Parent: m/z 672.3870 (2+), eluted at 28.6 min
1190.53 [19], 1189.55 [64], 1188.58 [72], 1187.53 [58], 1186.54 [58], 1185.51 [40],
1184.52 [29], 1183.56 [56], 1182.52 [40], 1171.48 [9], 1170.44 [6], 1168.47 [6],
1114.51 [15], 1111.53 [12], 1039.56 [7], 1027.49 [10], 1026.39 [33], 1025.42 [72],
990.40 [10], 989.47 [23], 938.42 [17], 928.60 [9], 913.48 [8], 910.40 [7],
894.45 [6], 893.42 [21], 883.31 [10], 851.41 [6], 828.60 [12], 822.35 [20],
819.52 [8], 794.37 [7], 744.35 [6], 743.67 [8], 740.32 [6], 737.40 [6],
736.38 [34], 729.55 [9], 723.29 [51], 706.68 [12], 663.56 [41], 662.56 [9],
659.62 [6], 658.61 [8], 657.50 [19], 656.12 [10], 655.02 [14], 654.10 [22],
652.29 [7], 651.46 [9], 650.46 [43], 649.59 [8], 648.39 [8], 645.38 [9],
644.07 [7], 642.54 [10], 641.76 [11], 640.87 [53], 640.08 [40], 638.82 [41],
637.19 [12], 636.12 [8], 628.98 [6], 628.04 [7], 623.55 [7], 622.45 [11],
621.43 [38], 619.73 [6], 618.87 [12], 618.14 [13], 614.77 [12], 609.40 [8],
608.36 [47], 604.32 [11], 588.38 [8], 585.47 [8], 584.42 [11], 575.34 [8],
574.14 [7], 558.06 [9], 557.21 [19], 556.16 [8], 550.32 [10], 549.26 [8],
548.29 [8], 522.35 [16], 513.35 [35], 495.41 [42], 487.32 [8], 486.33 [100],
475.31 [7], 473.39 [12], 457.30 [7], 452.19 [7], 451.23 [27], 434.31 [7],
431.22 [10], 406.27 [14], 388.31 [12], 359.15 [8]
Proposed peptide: (+304.21)-TSDDVAK(+304.21) [fairly high]
Mods: a TMTpro tag on the N-terminus and a TMTpro tag on K7
Elemental formula: C45[13C]14H100N10[15N]4O20
Calculated mass: 1342.7589 Da
Matched intensity: 21%
From protein: Protein unc-13 homolog C (UNC13C, Q8NB66)
Position in protein: 2192-2198
Taxon: Homo sapiens
Precursor neutral mass: 1342.759 Da
Stretches of unproven order: none
Interpreted peaks:
b1	406.27
y1-NH3	434.31
y1	451.23
y1 M+1	452.19
b2-H2O	475.31
y2	522.35
y3-NH3	604.32
b3	608.36
b3 M+1	609.40
y3	621.43
y3 M+1	622.45
p-H2O²⁺	663.56
b4	723.29
y4	736.38
y4 M+1	737.40
a5	794.37
b5	822.35
y5	851.41
b6	893.42
b6 M+1	894.45
y6	938.42

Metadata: The sample under study is from Homo sapiens. The study tested whether extending the post-mortem interval from 12 to 18 hours changes transcript and protein abundance in human donor retinas. Paired eyes from 7 donors were used: the right eye retina was preserved at 12 hours and the left eye at 18 hours. Proteins were measured by TMTpro 16-plex quantitative proteomics, with all samples in one multiplex split into high-pH fractions. The sample: material: retina (macular punch inferior to fovea); mixed in multiplex: post-mortem interval 12 h and 18 h, 7 donors; fraction: high pH fraction 20% acetonitrile. Peptides were produced with trypsin as the protease. Spectra were recorded on Orbitrap Eclipse using CID fragmentation. The fragment scans are low resolution (about ±0.5 m/z).